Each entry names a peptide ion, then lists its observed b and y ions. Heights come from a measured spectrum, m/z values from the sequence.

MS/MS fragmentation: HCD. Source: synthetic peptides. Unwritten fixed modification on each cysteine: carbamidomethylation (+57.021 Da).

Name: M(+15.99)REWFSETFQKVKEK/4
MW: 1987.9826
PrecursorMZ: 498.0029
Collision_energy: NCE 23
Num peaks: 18
147.113 2 y1
310.136 10 b4++
336.534 2 y8+++
379.549 1 y9+++
383.671 7 b5++
408.559 13 y10+++
427.187 5 b6++
433.186 3 b3
453.774 4 y7++
457.582 9 y11+++
503.319 1 y4
504.298 15 y8++
568.819 17 y9++
612.335 100 y10++
614.656 1 y14+++
619.266 23 b4
685.869 15 y11++
766.334 5 b5

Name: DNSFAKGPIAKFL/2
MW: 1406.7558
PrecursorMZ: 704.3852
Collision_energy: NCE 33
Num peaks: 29
132.102 8 y1
230.077 96 b2
279.170 100 y2
317.109 65 b3
407.265 48 y3
409.196 3 b8++
437.281 3 y8++
464.178 20 b4
465.738 1 b9++
472.800 2 y9++
478.302 22 y4
535.215 29 b5
546.334 4 y10++
565.304 3 b11++
589.850 9 y11++
638.838 56 b12++
646.872 6 y12++
663.310 6 b6
688.439 8 y6
720.331 25 b7
745.461 22 y7
817.384 4 b8
873.556 17 y8
930.468 23 b9
944.593 18 y9
1001.505 33 b10
1091.661 8 y10
1129.600 18 b11
1178.693 6 y11

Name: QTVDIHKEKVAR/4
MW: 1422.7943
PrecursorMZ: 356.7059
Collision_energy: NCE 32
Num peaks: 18
175.119 53 y1
237.163 2 y4++
246.156 54 y2
289.843 10 y7+++
327.538 8 y8+++
345.224 41 y3
365.732 17 y6++
365.880 8 y9+++
398.903 3 y10+++
434.262 100 y7++
473.319 34 y4
490.804 16 y8++
540.296 3 b9++
548.317 43 y9++
597.851 5 y10++
602.362 63 y5
730.457 71 y6
867.516 8 y7

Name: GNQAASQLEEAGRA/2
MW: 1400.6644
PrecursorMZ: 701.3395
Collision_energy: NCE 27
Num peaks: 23
172.072 13 b2
246.156 3 y2
300.130 41 b3
303.178 22 y3
371.167 30 b4
374.215 21 y4
442.204 17 b5
503.257 25 y5
529.237 5 b6
615.807 13 y12++
632.300 42 y6
656.816 3 b13++
657.295 4 b7
672.829 2 y13++
745.384 42 y7
770.379 6 b8
873.442 27 y8
899.422 3 b9
960.474 100 y9
1031.512 88 y10
1099.501 3 b11
1102.549 52 y11
1230.607 4 y12

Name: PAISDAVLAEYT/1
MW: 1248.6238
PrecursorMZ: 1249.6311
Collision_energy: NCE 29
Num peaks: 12
169.097 17 b2
282.181 33 b3
283.129 2 y2
369.213 19 b4
484.240 39 b5
555.277 71 b6
596.293 1 y5
654.346 100 b7
767.430 43 b8
838.467 27 b9
967.509 27 b10
1130.573 8 b11

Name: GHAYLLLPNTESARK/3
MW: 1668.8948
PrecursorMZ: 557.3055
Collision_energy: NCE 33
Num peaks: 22
147.113 8 y1
195.088 37 b2
266.125 26 b3
303.214 2 y2
328.182 3 b6++
346.190 4 y6++
374.251 4 y3
384.724 1 b7++
403.212 5 y7++
429.188 18 b4
451.738 97 y8++
461.283 35 y4
508.280 7 y9++
542.272 61 b5
590.326 21 y5
655.356 100 b6
691.373 35 y6
768.440 31 b7
805.416 35 y7
902.469 83 y8
1015.553 5 y9
1128.637 2 y10

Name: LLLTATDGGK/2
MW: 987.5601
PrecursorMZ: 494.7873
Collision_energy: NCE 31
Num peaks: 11
204.134 1 y2
227.175 51 b2
261.156 13 y3
340.259 3 b3
376.183 5 y4
381.703 2 y8++
477.230 11 y5
548.267 24 y6
649.315 54 y7
762.399 100 y8
875.483 12 y9

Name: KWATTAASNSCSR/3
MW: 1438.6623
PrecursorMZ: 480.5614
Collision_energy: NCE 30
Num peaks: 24
158.094 3 b2++
175.119 12 y1
211.594 1 y3++
255.110 7 y4++
262.151 24 y2
312.132 2 y5++
315.182 2 b2
330.179 5 b6++
355.648 4 y6++
365.698 2 b7++
386.219 9 b3
391.167 2 y7++
422.182 38 y3
487.266 7 b4
509.214 100 y4
588.314 36 b5
623.257 85 y5
659.351 86 b6
710.289 95 y6
730.388 38 b7
781.326 37 y7
817.420 6 b8
852.363 6 y8
931.463 2 b9

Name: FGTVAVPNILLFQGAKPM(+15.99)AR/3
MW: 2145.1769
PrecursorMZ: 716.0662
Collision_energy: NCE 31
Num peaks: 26
175.119 5 y1
205.097 12 b2
306.145 18 b3
405.213 2 b4
476.250 7 b5
490.244 16 y4
511.266 3 y9++
567.808 3 y10++
575.319 3 b6
618.339 7 y5
624.350 8 y11++
680.892 6 y12++
689.376 3 y6
737.914 5 y13++
746.398 19 y7
786.440 100 y14++
835.974 18 y15++
871.493 15 y16++
874.456 15 y8
921.027 3 y17++
971.551 1 y18++
1021.525 23 y9
1134.609 15 y10
1247.693 9 y11
1360.777 1 y12
1571.873 3 y14

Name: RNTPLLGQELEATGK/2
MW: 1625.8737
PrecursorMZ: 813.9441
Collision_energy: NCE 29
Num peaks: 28
147.113 26 y1
204.134 100 y2
271.151 6 b2
305.182 96 y3
372.199 32 b3
376.219 88 y4
440.754 6 b8++
505.262 72 y5
561.817 26 b10++
582.336 30 b5
618.346 34 y6
626.338 30 b11++
661.857 8 b12++
695.420 70 b6
712.381 16 b13++
747.388 14 y7
752.441 24 b7
875.447 4 y8
880.500 36 b8
932.468 34 y9
1009.543 78 b9
1045.552 8 y10
1122.627 48 b10
1251.669 94 b11
1255.689 14 y12
1322.706 66 b12
1423.754 42 b13
1480.775 20 b14